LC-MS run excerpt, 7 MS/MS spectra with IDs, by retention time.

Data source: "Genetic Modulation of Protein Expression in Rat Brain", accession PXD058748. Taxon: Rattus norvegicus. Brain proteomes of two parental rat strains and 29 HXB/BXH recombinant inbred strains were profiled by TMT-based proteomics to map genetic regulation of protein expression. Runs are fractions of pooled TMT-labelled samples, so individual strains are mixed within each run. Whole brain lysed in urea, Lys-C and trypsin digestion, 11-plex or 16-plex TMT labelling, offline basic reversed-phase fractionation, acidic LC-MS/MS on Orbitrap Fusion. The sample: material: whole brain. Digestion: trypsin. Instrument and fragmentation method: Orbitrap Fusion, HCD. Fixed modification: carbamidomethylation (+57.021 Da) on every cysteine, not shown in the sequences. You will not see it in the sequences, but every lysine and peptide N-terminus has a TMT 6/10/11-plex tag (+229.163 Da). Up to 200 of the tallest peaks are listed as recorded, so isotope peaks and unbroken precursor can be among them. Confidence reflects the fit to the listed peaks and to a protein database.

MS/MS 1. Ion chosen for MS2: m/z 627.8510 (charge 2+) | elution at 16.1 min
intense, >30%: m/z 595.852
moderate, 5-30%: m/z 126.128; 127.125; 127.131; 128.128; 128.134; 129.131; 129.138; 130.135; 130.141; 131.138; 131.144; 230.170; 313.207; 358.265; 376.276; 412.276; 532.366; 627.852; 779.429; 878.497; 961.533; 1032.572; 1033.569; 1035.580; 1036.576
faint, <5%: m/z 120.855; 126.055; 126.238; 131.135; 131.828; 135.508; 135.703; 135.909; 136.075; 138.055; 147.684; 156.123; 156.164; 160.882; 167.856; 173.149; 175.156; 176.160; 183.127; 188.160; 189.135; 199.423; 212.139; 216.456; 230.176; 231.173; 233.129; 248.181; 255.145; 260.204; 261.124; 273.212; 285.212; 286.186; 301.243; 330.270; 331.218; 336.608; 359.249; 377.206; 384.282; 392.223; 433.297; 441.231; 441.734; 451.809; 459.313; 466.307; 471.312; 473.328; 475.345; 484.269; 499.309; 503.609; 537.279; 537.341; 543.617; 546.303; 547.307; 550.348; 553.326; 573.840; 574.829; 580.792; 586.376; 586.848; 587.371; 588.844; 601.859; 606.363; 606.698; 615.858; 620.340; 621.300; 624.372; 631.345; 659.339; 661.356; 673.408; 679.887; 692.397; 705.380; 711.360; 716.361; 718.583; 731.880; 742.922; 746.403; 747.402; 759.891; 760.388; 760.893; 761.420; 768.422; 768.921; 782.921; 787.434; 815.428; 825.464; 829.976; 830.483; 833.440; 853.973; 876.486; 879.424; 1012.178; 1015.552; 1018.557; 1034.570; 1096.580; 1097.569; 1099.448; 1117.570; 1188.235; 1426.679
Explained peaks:
* 126.128 = reporter
* 127.125 = reporter
* 127.131 = reporter
* 128.128 = reporter
* 128.134 = reporter
* 129.131 = reporter
* 129.138 = reporter
* 130.135 = reporter
* 130.141 = reporter
* 131.135 = reporter
* 131.138 = reporter
* 131.144 = reporter
* 230.170 = intact tag
* 231.173 = intact tag M+1
* 358.265 = y1-H2O
* 359.249 = y1-NH3
* 376.276 = y1
* 377.206 = b1
* 412.276 = b2-CH4SO
* 475.345 = y2
* 499.309 = b3-CH4SO
* 532.366 = y3
* 595.852 = p-CH4SO++
* 627.852 = p++
* 659.339 = b4-CH4SO
* 692.397 = y4
* 716.361 = b5-CH4SO
* 761.420 = y5-H2O
* 779.429 = y5
* 815.428 = b6-CH4SO
* 878.497 = y6
* 879.424 = b6
Best candidate: M[+15.9949]VSCGVK
Probability correct: 90%
Other contenders: none

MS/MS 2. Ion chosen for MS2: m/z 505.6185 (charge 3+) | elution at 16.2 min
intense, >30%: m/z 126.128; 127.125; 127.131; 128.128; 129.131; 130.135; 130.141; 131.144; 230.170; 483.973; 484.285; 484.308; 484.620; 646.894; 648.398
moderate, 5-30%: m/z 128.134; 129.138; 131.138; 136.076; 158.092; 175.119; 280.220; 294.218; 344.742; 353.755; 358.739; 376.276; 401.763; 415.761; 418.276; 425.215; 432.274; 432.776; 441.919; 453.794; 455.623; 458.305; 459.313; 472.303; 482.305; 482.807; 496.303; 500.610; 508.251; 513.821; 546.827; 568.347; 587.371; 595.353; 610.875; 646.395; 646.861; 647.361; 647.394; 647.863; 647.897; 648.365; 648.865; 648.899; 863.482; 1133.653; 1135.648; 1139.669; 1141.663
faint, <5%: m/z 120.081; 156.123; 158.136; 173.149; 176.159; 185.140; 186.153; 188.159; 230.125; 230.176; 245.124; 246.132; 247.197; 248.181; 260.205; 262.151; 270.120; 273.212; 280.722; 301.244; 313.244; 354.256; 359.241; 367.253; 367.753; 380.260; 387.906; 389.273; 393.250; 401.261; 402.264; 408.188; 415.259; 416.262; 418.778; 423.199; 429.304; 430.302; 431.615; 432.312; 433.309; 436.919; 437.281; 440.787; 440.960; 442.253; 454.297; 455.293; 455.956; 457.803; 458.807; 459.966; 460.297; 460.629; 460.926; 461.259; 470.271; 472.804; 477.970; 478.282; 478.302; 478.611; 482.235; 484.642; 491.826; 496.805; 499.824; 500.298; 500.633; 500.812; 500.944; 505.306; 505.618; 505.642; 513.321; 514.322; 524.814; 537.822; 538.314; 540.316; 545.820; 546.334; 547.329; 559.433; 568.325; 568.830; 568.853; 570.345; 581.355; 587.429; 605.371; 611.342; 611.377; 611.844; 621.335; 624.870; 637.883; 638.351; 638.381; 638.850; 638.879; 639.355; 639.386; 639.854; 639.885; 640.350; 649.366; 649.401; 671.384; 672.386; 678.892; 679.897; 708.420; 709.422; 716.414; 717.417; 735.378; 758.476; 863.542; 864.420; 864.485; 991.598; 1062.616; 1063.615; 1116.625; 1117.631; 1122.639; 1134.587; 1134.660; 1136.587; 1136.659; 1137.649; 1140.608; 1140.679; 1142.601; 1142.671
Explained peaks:
* 126.128 = reporter
* 127.125 = reporter
* 127.131 = reporter
* 128.128 = reporter
* 128.134 = reporter
* 129.131 = reporter
* 129.138 = reporter
* 130.135 = reporter
* 130.141 = reporter
* 131.138 = reporter
* 131.144 = reporter
* 136.076 = Imm-Y
* 158.092 = y1-NH3
* 175.119 = y1
* 230.170 = intact tag
* 245.124 = y2-NH3
* 262.151 = y2
* 294.218 = b1++
* 358.739 = b2++
* 359.241 = b2++ M+1
* 408.188 = y3-NH3
* 415.761 = b3++
* 416.262 = b3++ M+1
* 425.215 = y3
* 472.303 = b4++
* 472.804 = b4++ M+1
* 484.285 = p-CH4SO+++
* 484.620 = p-CH4SO+++ M+1
* 505.618 = p+++
* 508.251 = y4-CH4SO
* 545.820 = b5++
* 559.433 = a1
* 587.429 = b1
* 621.335 = y5-CH4SO
* 735.378 = y6-CH4SO
* 864.420 = y7-CH4SO
Best candidate: KENLM[+15.9949]YSR
Probability correct: 90%
Other contenders: none

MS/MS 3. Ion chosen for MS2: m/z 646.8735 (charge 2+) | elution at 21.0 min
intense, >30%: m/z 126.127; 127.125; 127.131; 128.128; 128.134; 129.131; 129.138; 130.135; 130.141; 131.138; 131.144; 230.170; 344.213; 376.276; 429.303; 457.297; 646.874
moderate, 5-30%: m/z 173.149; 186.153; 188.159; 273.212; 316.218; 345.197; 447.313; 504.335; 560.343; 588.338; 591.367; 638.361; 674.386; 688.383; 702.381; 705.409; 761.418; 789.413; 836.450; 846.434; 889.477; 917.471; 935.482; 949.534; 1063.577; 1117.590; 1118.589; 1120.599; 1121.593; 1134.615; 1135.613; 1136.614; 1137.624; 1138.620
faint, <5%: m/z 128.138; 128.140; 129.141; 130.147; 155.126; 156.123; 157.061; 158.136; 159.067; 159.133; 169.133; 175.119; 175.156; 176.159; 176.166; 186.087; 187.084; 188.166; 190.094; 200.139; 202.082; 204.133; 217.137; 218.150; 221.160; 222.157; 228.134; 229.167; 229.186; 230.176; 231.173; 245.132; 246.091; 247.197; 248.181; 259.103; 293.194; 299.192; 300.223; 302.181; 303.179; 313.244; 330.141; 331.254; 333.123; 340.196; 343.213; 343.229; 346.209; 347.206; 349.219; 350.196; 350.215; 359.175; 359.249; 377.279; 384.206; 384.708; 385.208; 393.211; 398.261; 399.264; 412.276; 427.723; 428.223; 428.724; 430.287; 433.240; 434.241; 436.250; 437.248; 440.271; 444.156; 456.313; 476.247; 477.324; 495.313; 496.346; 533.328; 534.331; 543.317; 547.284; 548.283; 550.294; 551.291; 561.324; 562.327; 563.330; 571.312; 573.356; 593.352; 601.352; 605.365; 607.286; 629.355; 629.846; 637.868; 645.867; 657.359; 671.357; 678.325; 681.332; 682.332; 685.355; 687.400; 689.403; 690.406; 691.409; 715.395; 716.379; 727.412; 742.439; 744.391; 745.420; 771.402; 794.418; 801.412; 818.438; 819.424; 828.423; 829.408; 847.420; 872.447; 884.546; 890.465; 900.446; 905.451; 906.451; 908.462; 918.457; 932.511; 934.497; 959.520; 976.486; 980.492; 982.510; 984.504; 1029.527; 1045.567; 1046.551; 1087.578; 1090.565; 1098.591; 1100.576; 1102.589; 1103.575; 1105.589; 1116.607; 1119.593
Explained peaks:
* 126.127 = reporter
* 127.125 = reporter
* 127.131 = reporter
* 128.128 = reporter
* 128.134 = reporter
* 128.138 = reporter
* 128.140 = reporter
* 129.131 = reporter
* 129.138 = reporter
* 129.141 = reporter
* 130.135 = reporter
* 130.141 = reporter
* 130.147 = reporter
* 131.138 = reporter
* 131.144 = reporter
* 202.082 = internal-NS
* 217.137 = internal-LM-CO
* 230.170 = intact tag
* 231.173 = intact tag M+1
* 245.132 = internal-LM
* 246.091 = internal-MN
* 259.103 = internal-NSG
* 316.218 = a1
* 330.141 = internal-NSGA
* 333.123 = internal-MNS
* 344.213 = b1
* 359.175 = internal-LMN
* 359.249 = y1-NH3
* 376.276 = y1
* 377.279 = y1 M+1
* 429.303 = a2
* 430.287 = y2-NH3
* 440.271 = b2-NH3
* 447.313 = y2
* 457.297 = b2
* 504.335 = y3
* 560.343 = a3
* 571.312 = b3-NH3
* 573.356 = y4-H2O
* 588.338 = b3
* 591.367 = y4
* 637.868 = p-H2O++
* 638.361 = p-NH3++
* 646.874 = p++
* 674.386 = a4
* 685.355 = b4-NH3
* 687.400 = y5-H2O
* 688.383 = y5-NH3
* 702.381 = b4
* 705.409 = y5
* 761.418 = a5
* 771.402 = b5-H2O
* 789.413 = b5
* 818.438 = y6-H2O
* 819.424 = y6-NH3
* 828.423 = b6-H2O
* 829.408 = b6-NH3
* 836.450 = y6
* 846.434 = b6
* 889.477 = a7
* 900.446 = b7-NH3
* 917.471 = b7
* 932.511 = y7-NH3
* 949.534 = y7
Best candidate: NLMNSGAK
Probability correct: 99%
Other contenders: none

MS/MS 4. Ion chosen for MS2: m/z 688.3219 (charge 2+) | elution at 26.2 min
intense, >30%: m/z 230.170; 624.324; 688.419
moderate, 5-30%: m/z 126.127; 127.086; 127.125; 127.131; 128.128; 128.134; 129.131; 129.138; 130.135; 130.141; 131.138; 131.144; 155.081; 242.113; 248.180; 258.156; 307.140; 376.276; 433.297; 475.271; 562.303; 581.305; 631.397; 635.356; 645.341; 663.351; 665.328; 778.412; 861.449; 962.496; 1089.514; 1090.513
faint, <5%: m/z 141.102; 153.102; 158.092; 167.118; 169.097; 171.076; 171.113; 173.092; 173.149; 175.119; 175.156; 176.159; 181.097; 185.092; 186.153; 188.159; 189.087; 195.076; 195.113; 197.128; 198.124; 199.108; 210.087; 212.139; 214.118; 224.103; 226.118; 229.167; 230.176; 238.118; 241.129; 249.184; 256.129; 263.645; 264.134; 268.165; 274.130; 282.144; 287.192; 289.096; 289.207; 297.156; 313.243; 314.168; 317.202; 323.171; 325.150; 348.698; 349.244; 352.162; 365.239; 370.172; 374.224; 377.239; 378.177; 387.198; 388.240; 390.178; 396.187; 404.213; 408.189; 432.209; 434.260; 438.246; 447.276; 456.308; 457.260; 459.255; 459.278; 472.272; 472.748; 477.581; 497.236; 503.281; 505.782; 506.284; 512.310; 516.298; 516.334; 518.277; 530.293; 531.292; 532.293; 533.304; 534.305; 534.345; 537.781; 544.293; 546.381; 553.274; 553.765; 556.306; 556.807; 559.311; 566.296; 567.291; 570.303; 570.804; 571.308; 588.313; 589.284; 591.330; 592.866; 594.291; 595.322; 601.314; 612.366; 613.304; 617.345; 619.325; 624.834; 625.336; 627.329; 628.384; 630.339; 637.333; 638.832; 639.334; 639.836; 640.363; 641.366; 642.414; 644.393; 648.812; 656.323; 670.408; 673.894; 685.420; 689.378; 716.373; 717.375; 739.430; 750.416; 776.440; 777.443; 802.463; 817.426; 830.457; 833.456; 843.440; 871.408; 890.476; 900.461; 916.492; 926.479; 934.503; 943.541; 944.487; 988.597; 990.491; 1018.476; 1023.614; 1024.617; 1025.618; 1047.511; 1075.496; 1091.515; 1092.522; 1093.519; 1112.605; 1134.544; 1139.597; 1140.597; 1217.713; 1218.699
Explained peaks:
* 126.127 = reporter
* 127.125 = reporter
* 127.131 = reporter
* 128.128 = reporter
* 128.134 = reporter
* 129.131 = reporter
* 129.138 = reporter
* 130.135 = reporter
* 130.141 = reporter
* 131.138 = reporter
* 131.144 = reporter
* 158.092 = y1-NH3
* 175.119 = y1
* 230.170 = intact tag
* 258.156 = y2-CH4SO
* 349.244 = a1
* 377.239 = b1
* 387.198 = y3-CH4SO
* 434.260 = b2
* 566.296 = a3
* 594.291 = b3
* 637.333 = a4
* 656.323 = p-CH4SO++
* 665.328 = b4
* 750.416 = a5
* 778.412 = b5
* 861.449 = b6-CH4SO
* 990.491 = b7-CH4SO
Best candidate: FGCALM[+15.9949]EM[+15.9949]R
Probability correct: 90%
Other contenders: none

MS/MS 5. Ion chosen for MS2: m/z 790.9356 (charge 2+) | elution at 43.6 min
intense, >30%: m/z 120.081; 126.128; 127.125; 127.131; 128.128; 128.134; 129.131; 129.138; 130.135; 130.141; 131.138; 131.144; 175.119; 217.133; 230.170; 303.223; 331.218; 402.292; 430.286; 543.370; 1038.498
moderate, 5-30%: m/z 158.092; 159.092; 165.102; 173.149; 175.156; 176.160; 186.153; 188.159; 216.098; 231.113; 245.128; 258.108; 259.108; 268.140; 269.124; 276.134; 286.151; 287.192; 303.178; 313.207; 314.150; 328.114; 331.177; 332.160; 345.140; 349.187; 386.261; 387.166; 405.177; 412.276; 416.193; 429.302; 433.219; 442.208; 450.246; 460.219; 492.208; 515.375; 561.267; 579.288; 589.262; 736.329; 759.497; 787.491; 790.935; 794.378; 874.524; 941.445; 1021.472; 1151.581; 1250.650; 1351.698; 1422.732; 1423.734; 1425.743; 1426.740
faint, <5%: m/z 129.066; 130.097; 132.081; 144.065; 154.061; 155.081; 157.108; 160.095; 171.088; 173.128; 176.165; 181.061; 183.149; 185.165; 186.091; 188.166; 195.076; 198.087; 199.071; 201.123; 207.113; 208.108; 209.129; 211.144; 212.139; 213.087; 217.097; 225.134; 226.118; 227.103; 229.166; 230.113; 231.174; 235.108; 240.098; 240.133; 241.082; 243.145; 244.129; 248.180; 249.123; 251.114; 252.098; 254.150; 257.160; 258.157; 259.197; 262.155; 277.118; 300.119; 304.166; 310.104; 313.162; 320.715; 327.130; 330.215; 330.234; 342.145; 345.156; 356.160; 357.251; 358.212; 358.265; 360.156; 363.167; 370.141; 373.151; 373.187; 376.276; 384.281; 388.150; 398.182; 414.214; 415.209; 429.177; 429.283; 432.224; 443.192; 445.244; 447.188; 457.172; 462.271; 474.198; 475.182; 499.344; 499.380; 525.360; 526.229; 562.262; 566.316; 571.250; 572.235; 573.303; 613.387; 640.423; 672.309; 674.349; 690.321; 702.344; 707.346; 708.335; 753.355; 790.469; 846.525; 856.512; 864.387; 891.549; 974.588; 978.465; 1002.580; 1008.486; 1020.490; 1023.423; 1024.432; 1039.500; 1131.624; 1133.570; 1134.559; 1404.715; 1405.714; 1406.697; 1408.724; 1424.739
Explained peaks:
* 120.081 = Imm-F
* 126.128 = reporter
* 127.125 = reporter
* 127.131 = reporter
* 128.128 = reporter
* 128.134 = reporter
* 129.131 = reporter
* 129.138 = reporter
* 130.135 = reporter
* 130.141 = reporter
* 131.138 = reporter
* 131.144 = reporter
* 157.108 = y1-H2O
* 158.092 = y1-NH3
* 175.119 = y1
* 183.149 = internal-LP-CO
* 198.087 = internal-SQ-H2O
* 207.113 = internal-FS-CO
* 211.144 = internal-LP
* 216.098 = internal-SQ
* 217.097 = internal-FS-H2O
* 217.133 = internal-PF-CO
* 230.113 = internal-QE-CO
* 230.170 = intact tag
* 231.174 = intact tag M+1
* 235.108 = internal-FS
* 240.098 = internal-QE-H2O
* 245.128 = internal-PF
* 249.123 = internal-EF-CO
* 258.108 = internal-QE
* 259.108 = internal-EF-H2O
* 276.134 = internal-FQ
* 277.118 = internal-EF
* 286.151 = y2-NH3
* 303.178 = y2
* 303.223 = a1
* 314.150 = internal-PFS-H2O
* 327.130 = internal-SQE-H2O
* 331.218 = b1
* 332.160 = internal-PFS
* 345.140 = internal-SQE
* 345.156 = internal-FSQ-H2O
* 358.212 = internal-LPF
* 363.167 = internal-FSQ
* 387.166 = internal-QEF-H2O
* 402.292 = a2
* 405.177 = internal-QEF
* 412.276 = b2-H2O
* 430.286 = b2
* 433.219 = y3-NH3
* 445.244 = internal-LPFS
* 450.246 = y3
* 460.219 = internal-PFSQ
* 492.208 = internal-FSQE
* 515.375 = a3
* 525.360 = b3-H2O
* 543.370 = b3
* 562.262 = y4-NH3
* 579.288 = y4
* 589.262 = internal-PFSQE
* 640.423 = b4
* 690.321 = y5-NH3
* 707.346 = y5
* 736.329 = internal-PFSQEF
* 759.497 = a5
* 787.491 = b5
* 790.935 = p++
* 794.378 = y6
* 846.525 = a6
* 856.512 = b6-H2O
* 874.524 = b6
* 941.445 = y7
* 974.588 = a7
* 1002.580 = b7
* 1020.490 = y8-H2O
* 1021.472 = y8-NH3
* 1038.498 = y8
* 1039.500 = y8 M+1
* 1131.624 = b8
* 1133.570 = y9-H2O
* 1134.559 = y9-NH3
* 1151.581 = y9
* 1250.650 = y10
Best candidate: TVLPFSQEFQR
Probability correct: 99%
Other contenders: none

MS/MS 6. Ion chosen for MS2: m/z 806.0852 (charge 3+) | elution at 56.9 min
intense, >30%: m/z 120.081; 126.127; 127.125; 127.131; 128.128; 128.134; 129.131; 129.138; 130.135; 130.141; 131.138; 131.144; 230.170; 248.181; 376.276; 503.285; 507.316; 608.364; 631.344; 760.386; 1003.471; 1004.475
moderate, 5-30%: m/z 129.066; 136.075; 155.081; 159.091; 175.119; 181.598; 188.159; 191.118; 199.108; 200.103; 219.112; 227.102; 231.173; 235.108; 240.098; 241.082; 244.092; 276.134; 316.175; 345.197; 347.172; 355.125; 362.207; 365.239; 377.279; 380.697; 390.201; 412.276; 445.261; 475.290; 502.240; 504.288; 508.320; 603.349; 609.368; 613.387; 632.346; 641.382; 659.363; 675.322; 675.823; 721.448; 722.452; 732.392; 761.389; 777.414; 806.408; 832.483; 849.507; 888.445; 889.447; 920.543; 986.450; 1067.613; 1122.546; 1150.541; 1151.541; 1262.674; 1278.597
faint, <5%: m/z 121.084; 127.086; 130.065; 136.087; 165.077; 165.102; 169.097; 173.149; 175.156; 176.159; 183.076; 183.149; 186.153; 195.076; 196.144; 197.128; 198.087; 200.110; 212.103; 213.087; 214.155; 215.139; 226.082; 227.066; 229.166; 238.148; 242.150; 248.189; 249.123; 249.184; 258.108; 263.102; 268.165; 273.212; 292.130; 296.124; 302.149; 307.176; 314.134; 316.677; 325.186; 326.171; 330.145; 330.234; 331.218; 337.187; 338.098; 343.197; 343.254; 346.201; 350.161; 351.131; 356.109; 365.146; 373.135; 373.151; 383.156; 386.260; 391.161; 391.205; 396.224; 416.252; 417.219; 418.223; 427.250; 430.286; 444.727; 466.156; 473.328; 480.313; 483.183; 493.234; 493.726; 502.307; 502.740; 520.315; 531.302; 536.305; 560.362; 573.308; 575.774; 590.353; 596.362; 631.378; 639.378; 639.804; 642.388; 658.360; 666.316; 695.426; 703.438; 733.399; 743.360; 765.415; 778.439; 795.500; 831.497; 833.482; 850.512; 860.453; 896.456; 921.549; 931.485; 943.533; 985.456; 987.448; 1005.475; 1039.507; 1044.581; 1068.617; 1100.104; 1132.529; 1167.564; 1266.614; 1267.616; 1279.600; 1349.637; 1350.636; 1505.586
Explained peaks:
* 120.081 = Imm-F
* 121.084 = Imm-F M+1
* 126.127 = reporter
* 127.125 = reporter
* 127.131 = reporter
* 128.128 = reporter
* 128.134 = reporter
* 129.131 = reporter
* 129.138 = reporter
* 130.135 = reporter
* 130.141 = reporter
* 131.138 = reporter
* 131.144 = reporter
* 191.118 = internal-AF-CO
* 197.128 = internal-LT-H2O
* 200.103 = internal-QA
* 214.155 = internal-IQ-CO
* 215.139 = internal-LT
* 219.112 = internal-AF
* 230.170 = intact tag
* 231.173 = intact tag M+1
* 235.108 = internal-DF-CO
* 240.098 = internal-QE-H2O
* 242.150 = internal-IQ
* 244.092 = internal-QD
* 258.108 = internal-QE
* 263.102 = internal-DF
* 276.134 = internal-FQ
* 325.186 = internal-QLT-H2O
* 343.197 = internal-QLT
* 347.172 = internal-FQA
* 355.125 = internal-EQD-H2O
* 362.207 = a1
* 373.135 = internal-EQD
* 376.276 = y1
* 377.279 = y1 M+1
* 390.201 = b1
* 391.161 = internal-QDF
* 391.205 = b1 M+1
* 416.252 = y5-H2O++
* 475.290 = a2
* 503.285 = b2
* 504.288 = b2 M+1
* 507.316 = y2
* 508.320 = y2 M+1
* 590.353 = y3-H2O
* 603.349 = a3
* 608.364 = y3
* 609.368 = y3 M+1
* 631.344 = b3
* 632.346 = b3 M+1
* 703.438 = y4-H2O
* 721.448 = y4
* 722.452 = y4 M+1
* 732.392 = a4
* 733.399 = a4 M+1
* 743.360 = b4-NH3
* 760.386 = b4
* 761.389 = b4 M+1
* 831.497 = y5-H2O
* 832.483 = y5-NH3
* 833.482 = y5-NH3 M+1
* 849.507 = y5
* 850.512 = y5 M+1
* 860.453 = a5
* 888.445 = b5
* 889.447 = b5 M+1
* 920.543 = y6
* 921.549 = y6 M+1
* 985.456 = b6-H2O
* 986.450 = b6-NH3
* 987.448 = b6-NH3 M+1
* 1003.471 = b6
* 1004.475 = b6 M+1
* 1005.475 = b6 M+2
* 1067.613 = y7
* 1068.617 = y7 M+1
* 1122.546 = a7
* 1132.529 = b7-H2O
* 1150.541 = b7
* 1151.541 = b7 M+1
* 1278.597 = b8
* 1279.600 = b8 M+1
* 1349.637 = b9
* 1350.636 = b9 M+1
Best candidate: CIQEQDFQAFAQLTMK
Probability correct: 99%
Other contenders: none

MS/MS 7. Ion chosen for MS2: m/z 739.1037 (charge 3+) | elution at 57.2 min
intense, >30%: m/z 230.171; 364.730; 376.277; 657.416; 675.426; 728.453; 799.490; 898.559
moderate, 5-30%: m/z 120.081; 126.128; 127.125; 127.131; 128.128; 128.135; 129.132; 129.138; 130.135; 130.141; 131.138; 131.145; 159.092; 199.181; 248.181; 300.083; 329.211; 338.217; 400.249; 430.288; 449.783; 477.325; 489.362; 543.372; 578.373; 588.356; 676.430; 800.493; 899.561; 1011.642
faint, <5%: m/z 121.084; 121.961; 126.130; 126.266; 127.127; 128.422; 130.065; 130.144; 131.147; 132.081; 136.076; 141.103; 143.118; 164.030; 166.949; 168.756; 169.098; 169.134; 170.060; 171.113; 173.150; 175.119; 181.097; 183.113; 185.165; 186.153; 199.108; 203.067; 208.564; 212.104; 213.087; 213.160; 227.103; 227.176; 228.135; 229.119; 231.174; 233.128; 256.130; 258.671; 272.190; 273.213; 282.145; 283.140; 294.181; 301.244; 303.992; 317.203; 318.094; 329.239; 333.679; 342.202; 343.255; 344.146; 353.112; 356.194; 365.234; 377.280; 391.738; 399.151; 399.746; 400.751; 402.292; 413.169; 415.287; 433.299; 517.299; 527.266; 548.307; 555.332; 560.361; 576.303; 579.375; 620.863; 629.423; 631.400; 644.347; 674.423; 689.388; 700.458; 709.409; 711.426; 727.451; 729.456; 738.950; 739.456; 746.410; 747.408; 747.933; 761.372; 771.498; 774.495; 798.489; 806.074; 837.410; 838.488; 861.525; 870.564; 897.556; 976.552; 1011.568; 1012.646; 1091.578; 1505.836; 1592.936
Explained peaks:
* 126.128 = reporter
* 126.130 = reporter
* 127.125 = reporter
* 127.127 = reporter
* 127.131 = reporter
* 128.128 = reporter
* 128.135 = reporter
* 129.132 = reporter
* 129.138 = reporter
* 130.135 = reporter
* 130.141 = reporter
* 130.144 = reporter
* 131.138 = reporter
* 131.145 = reporter
* 131.147 = reporter
* 143.118 = internal-AV-CO
* 171.113 = internal-AV
* 181.097 = internal-PT-H2O
* 185.165 = internal-VL-CO
* 199.108 = internal-PT
* 199.181 = internal-IL-CO
* 203.067 = internal-DS
* 213.160 = internal-VL
* 227.176 = internal-IL
* 228.135 = internal-LN
* 229.119 = internal-ID
* 230.171 = intact tag
* 231.174 = intact tag M+1
* 300.083 = internal-DDS-H2O
* 317.203 = b1
* 318.094 = internal-DDS
* 329.211 = y4-H2O++
* 338.217 = y4++
* 342.202 = internal-LID
* 344.146 = internal-IDD
* 356.194 = internal-NAAV
* 376.277 = y1
* 377.280 = y1 M+1
* 402.292 = a2
* 430.288 = b2
* 477.325 = y2
* 543.372 = b3
* 560.361 = y3-H2O
* 578.373 = y3
* 579.375 = y3 M+1
* 629.423 = a4
* 657.416 = b4
* 675.426 = y4
* 676.430 = y4 M+1
* 700.458 = a5
* 711.426 = b5-NH3
* 728.453 = b5
* 729.456 = b5 M+1
* 771.498 = a6
* 774.495 = y5
* 799.490 = b6
* 800.493 = b6 M+1
* 861.525 = y6
* 870.564 = a7
* 898.559 = b7
* 899.561 = b7 M+1
* 976.552 = y7
* 1011.642 = b8
* 1012.646 = b8 M+1
* 1091.578 = y8
Best candidate: SILNAAVLIDDSVPTTK
Probability correct: 99%
Other contenders: none